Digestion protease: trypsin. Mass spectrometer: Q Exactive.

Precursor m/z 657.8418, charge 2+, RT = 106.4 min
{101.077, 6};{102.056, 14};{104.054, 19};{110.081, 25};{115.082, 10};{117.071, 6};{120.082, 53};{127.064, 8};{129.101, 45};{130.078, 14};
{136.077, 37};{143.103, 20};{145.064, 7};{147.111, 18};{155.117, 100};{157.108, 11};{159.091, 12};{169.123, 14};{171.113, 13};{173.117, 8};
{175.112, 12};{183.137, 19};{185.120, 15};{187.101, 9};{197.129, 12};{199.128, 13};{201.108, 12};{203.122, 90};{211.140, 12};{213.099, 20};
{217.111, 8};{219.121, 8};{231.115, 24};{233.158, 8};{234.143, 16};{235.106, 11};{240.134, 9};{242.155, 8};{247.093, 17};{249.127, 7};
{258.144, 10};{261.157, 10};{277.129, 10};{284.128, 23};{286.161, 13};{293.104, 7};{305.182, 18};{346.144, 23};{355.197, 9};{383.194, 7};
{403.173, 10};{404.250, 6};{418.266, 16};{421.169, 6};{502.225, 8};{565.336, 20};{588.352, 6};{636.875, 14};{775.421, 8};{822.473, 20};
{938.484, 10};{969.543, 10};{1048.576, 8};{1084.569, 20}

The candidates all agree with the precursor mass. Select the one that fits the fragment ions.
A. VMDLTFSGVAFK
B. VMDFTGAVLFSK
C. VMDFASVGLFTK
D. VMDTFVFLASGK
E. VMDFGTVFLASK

Candidate E, VMDFGTVFLASK.

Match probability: 0.99
Labelled peaks: y1 147.111, y2 234.143, y3 305.182, y4 418.266, y5 565.336, y8 822.473, y9 969.543, y10 1084.569, b2 231.115, b3 346.144, y1-H2O 129.101, a2 203.122, int(GTV-H2O) 240.134, int(GTV) 258.144, int(DFGT) 421.169, M immonium 104.054, F immonium 120.082